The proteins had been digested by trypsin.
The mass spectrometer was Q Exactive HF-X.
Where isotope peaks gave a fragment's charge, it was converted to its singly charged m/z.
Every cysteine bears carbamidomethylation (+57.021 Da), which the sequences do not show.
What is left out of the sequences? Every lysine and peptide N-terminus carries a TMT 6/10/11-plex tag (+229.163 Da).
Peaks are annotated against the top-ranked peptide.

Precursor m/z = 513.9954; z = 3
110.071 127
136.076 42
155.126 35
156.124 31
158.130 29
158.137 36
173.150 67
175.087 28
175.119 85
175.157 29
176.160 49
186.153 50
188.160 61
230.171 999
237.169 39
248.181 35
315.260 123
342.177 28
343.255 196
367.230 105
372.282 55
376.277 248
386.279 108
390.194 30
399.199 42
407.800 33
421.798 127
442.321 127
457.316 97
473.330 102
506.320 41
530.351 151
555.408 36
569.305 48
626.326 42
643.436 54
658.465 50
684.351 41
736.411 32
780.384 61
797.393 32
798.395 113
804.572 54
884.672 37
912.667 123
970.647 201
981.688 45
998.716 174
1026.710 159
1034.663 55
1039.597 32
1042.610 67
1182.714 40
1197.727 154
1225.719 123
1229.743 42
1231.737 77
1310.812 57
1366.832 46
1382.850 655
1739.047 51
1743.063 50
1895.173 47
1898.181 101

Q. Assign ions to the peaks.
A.
  136.076 Imm-Y
  230.171 tag ion
  315.260 a1+
  343.255 b1+
  376.277 y1+
  506.320 b2+
  736.411 b4+
  804.572 y3+
  1034.663 y5+
  1197.727 y6+

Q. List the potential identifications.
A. IYTEAKK (prob. 0.90)

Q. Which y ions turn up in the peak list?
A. y1, y3, y5 and y6.

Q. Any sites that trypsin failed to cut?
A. Yes, 1: after K6.

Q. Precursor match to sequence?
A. The computed m/z is 513.9953; the error is therefore +0.2 ppm.